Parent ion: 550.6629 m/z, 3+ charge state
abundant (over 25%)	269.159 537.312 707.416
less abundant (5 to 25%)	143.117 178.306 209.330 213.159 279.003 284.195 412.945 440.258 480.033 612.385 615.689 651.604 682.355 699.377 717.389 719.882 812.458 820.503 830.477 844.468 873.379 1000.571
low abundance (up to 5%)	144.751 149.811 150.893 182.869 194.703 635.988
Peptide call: [Carbamidomethyl]-LLGQFTLIGIPPAPR, about even
Peaks accounted for:
440.258,y4
537.312,y5
269.159,y5++
707.416,y7
820.503,y8
284.195,b2
717.389,b6
830.477,b7
1000.571,b9
699.377,b6-H2O
812.458,b7-H2O
143.117,a1

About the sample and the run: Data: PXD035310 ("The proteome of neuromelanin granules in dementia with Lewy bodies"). Taxon: Homo sapiens. The proteins were cleaved with trypsin. Acquired on Orbitrap Fusion Lumos with HCD.